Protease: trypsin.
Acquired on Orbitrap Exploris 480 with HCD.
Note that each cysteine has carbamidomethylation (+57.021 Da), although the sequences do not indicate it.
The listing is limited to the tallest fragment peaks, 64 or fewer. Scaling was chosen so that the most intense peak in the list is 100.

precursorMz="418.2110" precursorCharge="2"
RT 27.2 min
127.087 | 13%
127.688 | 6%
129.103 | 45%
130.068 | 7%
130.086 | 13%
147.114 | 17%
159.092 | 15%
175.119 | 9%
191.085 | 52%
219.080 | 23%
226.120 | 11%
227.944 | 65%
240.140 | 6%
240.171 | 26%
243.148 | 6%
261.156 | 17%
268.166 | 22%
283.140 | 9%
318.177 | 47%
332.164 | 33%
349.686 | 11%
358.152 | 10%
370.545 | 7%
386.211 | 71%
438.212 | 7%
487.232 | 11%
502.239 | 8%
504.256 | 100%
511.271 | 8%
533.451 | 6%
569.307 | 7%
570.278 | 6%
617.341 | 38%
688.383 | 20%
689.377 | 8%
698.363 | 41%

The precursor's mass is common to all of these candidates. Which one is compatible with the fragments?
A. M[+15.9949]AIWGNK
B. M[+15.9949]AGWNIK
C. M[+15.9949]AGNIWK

Answer A: M[+15.9949]AIWGNK. The b and y ion matches total 8 for A, 4 for B and 4 for C.

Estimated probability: 0.99
Annotation: 129.10 = y1-H2O | 130.09 = y1-NH3 | 147.11 = y1 | 159.09 = imm(W) | 191.09 = a2 | 219.08 = b2 | 261.16 = y2 | 268.17 = b3-CH4SO | 318.18 = y3 | 332.16 = b3 | 358.15 = int. WGN | 386.21 = parent-CH4SO++ | 487.23 = y4-NH3 | 504.26 = y4 | 617.34 = y5 | 688.38 = y6